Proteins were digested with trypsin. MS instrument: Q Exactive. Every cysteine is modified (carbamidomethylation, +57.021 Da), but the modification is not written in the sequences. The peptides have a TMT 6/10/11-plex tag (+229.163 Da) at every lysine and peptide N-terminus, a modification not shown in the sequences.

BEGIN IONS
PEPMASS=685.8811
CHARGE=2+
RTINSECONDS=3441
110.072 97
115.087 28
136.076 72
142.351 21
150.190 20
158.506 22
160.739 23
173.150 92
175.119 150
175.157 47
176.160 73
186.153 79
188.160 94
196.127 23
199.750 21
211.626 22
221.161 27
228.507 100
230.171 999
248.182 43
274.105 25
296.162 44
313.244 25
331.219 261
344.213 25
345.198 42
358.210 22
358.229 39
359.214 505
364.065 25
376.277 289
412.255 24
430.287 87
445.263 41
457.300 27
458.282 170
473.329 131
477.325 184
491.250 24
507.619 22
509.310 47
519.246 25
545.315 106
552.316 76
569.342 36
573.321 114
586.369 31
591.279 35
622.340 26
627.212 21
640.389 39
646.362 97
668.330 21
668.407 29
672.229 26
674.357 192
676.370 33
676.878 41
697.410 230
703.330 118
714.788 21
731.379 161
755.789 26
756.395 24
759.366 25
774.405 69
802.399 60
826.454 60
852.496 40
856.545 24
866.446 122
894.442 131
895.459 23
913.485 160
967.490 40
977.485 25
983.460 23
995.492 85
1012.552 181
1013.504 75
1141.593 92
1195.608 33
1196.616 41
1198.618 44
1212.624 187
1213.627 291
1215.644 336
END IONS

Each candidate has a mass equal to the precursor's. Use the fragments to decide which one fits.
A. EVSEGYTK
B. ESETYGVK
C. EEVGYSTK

Option A. The matched b and y ions number 14 for A, 4 for B and 6 for C.

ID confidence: 99%
Peak identities: 230.171 intact tag | 359.214 b1+ | 376.277 y1+ | 331.219 a1+ | 697.410 y4+ | 674.357 b4+ | 477.325 y2+ | 1012.552 y7+ | 458.282 b2+ | 731.379 b5+ | 913.485 y6+ | 894.442 b6+ | 866.446 a6+ | 545.315 b3+ | 646.362 a4+ | 430.287 a2+ | 995.492 b7+ | 136.076 immonium Y | 826.454 y5+ | 676.878 precursor-H2O++ | 967.490 a7+ | 640.389 y3+ | 977.485 b7-H2O+ | 274.105 int(SEG)